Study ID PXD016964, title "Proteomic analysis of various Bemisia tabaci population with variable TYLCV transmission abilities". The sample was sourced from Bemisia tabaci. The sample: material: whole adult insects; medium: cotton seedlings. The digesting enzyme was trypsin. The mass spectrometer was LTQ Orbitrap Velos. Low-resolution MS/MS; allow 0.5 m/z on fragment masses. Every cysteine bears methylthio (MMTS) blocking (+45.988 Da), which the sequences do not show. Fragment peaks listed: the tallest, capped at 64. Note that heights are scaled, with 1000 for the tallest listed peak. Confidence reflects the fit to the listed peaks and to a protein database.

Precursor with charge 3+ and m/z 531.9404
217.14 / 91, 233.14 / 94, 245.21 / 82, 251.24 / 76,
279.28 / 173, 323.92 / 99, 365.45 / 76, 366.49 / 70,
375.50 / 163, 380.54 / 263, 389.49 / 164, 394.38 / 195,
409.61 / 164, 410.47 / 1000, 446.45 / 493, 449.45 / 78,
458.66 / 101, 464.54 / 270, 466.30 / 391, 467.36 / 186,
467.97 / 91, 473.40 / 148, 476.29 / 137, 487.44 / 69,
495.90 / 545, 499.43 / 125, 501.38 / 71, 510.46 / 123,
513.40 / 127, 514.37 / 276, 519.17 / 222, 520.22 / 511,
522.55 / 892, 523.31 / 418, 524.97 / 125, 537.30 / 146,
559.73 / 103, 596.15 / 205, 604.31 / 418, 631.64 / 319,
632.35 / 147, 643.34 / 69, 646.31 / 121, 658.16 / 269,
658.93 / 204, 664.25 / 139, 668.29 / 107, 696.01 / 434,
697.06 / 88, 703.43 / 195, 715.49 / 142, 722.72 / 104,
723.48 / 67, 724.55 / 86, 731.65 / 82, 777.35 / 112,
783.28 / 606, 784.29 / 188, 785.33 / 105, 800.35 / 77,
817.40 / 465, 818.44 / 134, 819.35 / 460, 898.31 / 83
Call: HHQSSSINVQETVK (90%)
PTMs: none; Chemical formula: C66H108N22O24; Theoretical neutral mass: 1592.7907 Da; Cleavages seen: 6 of 13; From protein: Uncharacterized protein (BEMITA_LOCUS9348, A0A9P0F656); Stretches of unproven order: H1-S6, E11-V13
Peak assignments: [(495.90, "b9++"), (446.45, "b8++"), (817.40, "y7"), (604.31, "y5"), (703.43, "y6"), (389.49, "b7++"), (715.49, "b13-H2O++"), (664.25, "b6"), (476.29, "y4"), (818.44, "y7 M+1"), (646.31, "b6-H2O"), (777.35, "b7"), (559.73, "b10++"), (724.55, "b13++"), (800.35, "y7-NH3")]